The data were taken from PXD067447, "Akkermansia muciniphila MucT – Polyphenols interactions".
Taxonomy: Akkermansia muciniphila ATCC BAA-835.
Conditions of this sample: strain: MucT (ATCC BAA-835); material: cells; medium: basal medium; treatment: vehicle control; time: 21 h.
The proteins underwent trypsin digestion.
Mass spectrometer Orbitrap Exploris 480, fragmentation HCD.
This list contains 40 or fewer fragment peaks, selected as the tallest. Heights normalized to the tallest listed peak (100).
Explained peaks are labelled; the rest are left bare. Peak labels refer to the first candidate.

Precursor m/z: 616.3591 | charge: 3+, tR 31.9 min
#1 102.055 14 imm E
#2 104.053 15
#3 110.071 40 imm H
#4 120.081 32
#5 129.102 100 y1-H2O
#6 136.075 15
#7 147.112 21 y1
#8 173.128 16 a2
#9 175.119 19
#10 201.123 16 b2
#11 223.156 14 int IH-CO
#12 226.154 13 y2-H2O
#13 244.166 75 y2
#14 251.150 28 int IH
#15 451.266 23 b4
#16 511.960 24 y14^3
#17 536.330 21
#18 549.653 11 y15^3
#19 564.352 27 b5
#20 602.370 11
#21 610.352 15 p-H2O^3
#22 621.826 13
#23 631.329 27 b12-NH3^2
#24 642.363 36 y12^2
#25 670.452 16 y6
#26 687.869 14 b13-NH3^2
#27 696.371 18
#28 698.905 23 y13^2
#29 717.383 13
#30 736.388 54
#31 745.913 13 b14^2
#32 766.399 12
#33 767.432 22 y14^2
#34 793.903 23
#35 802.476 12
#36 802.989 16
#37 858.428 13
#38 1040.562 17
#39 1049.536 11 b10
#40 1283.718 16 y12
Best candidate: LSIHLPDGSEKTIVLPK
Chance of being right: 0.99
Modifications: none | Chemical formula: C84H143N21O25 | Calculated monoisotopic mass: 1846.0564 Da | Error: -0.5 ppm | Share of listed intensity explained: 67% | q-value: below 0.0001 | From protein: FHA domain containing protein (Amuc_0726, B2UQ28) | Protein positions: 4-20 | Organism: Akkermansia muciniphila | Residues the ladder does not order: L1-S2, P6-E10, T12-V14